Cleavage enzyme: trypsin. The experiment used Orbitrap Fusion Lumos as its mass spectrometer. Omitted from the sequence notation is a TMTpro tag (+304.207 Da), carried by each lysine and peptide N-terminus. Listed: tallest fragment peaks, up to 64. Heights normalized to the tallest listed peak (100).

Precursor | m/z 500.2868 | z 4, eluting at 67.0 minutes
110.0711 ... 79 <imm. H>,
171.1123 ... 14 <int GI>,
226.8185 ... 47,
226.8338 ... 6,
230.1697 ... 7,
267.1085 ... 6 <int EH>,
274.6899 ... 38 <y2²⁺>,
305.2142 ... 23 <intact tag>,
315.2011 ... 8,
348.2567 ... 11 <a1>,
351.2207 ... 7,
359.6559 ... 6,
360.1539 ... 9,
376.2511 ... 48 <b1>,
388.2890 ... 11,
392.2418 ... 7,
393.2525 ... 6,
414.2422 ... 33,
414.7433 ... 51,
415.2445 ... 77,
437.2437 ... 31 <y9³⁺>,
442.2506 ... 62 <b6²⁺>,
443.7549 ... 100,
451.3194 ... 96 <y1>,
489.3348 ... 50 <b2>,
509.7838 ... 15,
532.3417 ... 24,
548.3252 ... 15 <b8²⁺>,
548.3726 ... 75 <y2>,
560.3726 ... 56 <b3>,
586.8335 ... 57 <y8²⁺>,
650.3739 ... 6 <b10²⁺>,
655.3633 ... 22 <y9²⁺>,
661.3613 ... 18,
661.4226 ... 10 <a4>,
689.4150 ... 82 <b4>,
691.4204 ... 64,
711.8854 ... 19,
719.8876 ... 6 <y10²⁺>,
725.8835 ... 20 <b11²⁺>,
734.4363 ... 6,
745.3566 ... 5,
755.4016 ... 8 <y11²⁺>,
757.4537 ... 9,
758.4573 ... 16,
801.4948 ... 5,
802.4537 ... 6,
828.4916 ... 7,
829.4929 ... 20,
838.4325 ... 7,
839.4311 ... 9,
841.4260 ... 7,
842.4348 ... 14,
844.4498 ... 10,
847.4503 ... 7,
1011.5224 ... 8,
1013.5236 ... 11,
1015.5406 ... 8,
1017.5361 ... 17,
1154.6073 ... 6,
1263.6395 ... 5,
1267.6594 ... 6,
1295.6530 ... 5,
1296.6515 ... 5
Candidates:
* ALAEHGIVFGEPK and a sodium ion in place of a proton (+21.982 Da), position not fixed by the fragments - fairly confident
Measured neutral mass: 1997.118 Da